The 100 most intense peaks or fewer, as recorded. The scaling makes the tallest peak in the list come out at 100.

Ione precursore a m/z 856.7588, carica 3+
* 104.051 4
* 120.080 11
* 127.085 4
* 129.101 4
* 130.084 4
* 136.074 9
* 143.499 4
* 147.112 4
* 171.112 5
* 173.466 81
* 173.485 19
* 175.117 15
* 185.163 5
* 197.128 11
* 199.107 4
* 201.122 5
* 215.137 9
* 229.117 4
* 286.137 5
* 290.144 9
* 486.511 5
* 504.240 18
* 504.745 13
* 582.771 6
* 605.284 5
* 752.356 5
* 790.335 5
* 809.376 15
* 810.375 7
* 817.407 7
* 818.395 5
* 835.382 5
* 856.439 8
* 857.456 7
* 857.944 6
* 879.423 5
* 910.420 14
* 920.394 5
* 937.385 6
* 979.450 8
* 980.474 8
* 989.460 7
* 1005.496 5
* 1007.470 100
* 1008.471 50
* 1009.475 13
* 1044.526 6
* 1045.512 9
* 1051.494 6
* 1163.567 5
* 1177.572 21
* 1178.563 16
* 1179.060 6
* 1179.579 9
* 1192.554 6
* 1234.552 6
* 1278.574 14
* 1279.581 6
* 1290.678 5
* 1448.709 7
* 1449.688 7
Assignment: SDKSDATMTILDIGIPTGFTVDDR - 99%
Modifications: none; Calculated mass: 2567.2425 Da; Error: +4.7 ppm; Backbone bonds with an ion: 13 of 23; Observed mass: 2567.255 Da; Order not fixed by the main ion series: S1-T9, V21-D22
Marked peaks: Imm-M (104.051) | Imm-F (120.080) | int(IG) (171.112) | y1 (175.117) | int(TI-H2O) (197.128) | int(PT) (199.107) | int(TV) (201.122) | int(TI) (215.137) | int(LD) (229.117) | int(DIG) (286.137) | y2 (290.144) | y4 (504.240) | y5 (605.284) | y6 (752.356) | y7 (809.376) | y7 13C (810.375) | y8 (910.420) | b9 (937.385) | y9-H2O (989.460) | y9 (1007.470) | y9 13C (1008.471) | y9 13C2 (1009.475) | b11 (1163.567) | y11 (1177.572) | b12 (1278.574) | b12 13C (1279.581) | y12 (1290.678) | b14 (1448.709)

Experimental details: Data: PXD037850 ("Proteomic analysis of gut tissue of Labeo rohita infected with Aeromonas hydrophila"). The sample was taken from Labeo rohita. Conditions of this sample: material: intestine tissue; treatment: vehicle (PBS injection); time: 48 hours post infection. The protein sample was treated with trypsin for digestion. Setup: Orbitrap Fusion, HCD.